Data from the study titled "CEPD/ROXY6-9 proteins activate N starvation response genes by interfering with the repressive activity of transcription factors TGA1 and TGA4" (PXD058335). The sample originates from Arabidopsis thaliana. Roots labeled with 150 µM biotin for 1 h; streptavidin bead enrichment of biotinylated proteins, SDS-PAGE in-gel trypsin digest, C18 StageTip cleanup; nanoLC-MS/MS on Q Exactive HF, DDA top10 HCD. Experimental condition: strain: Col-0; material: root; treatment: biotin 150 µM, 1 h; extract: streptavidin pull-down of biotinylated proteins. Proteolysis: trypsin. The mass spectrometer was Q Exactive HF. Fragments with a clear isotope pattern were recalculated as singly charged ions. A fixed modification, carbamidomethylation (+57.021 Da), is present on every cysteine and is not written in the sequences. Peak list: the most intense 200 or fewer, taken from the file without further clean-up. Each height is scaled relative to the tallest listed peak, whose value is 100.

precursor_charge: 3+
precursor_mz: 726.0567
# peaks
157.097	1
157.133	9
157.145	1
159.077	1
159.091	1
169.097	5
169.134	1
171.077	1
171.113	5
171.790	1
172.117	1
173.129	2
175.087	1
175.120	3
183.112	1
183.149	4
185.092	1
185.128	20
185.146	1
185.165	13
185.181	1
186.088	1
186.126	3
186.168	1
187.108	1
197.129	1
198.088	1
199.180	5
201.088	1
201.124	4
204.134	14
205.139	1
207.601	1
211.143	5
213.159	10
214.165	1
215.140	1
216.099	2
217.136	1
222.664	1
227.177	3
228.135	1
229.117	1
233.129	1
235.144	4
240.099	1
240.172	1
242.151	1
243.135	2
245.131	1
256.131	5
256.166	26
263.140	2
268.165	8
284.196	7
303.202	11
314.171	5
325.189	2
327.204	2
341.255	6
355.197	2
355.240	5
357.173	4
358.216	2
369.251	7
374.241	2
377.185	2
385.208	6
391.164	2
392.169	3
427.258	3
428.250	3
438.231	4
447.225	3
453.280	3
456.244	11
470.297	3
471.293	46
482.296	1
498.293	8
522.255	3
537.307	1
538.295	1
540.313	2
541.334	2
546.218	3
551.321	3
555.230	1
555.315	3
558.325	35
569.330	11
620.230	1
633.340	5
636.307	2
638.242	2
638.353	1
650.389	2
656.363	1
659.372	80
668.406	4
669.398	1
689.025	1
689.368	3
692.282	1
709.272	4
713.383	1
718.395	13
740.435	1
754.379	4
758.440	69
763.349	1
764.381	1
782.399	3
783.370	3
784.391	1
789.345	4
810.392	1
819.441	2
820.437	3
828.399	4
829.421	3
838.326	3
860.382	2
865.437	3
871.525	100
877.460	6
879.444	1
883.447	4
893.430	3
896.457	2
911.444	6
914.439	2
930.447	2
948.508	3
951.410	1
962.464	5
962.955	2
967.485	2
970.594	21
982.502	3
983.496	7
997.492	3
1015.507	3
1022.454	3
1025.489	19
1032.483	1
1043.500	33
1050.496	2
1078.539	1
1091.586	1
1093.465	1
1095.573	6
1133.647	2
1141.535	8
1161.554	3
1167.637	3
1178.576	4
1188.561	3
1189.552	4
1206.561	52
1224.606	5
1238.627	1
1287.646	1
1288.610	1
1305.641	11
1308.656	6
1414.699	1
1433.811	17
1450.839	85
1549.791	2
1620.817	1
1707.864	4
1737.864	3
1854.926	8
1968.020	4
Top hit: LAALEAS[Formyl]GSTNYVLVTSPAVGK (about even); or LAALEASGST[Formyl]NYVLVTSPAVGK (less likely); or LAALEASGS[Formyl]TNYVLVTSPAVGK (less likely)
The site of the modification is ambiguous.
What each peak is (top candidate): y2+ 204.134, y3+ 303.202, y4+ 374.241, y5+ 471.293, y6+ 558.325, y7+ 659.372, y8+ 758.440, y9+ 871.525, y10+ 970.594, y11+ 1133.647, y14++ 718.395, b2+ 185.128, b3+ 256.166, b4+ 369.251, b5+ 498.293, b6+ 569.330, b11+ 1043.500, b12+ 1206.561, b13+ 1305.641, y2-H2O+ 186.126, y2-NH3+ 187.108, y6-H2O+ 540.313, y8-H2O+ 740.435, y9-H2O++ 427.258, b6-H2O+ 551.321, b9-H2O+ 810.392, b10-H2O+ 911.444, b11-H2O+ 1025.489, b12-H2O+ 1188.561, b13-NH3+ 1288.610, a2+ 157.133, a4+ 341.255, a5+ 470.297, a6+ 541.334, a11+ 1015.507, a12+ 1178.576, int(VG) 157.097, int(PA) 169.097, int(AV) 171.113, int(VT-CO) 173.129, int(VT-H2O) 183.112, int(SP) 185.092, int(VL-CO) 185.165, int(TN-H2O) 198.088, int(EA) 201.088, int(VT) 201.124, int(VL) 213.159, int(LE-CO) 215.140, int(TN) 216.099, int(AVG) 228.135, int(YV-CO) 235.144, int(LE) 243.135, int(SPA) 256.131, int(YV) 263.140, int(PAV) 268.165, int(ALE) 314.171, int(PAVG) 325.189, int(SPAV) 355.197, int(NYV) 377.185, int(AALE) 385.208, int(AV) iso1 172.117, y2+ iso1 205.139, int(VL) iso1 214.165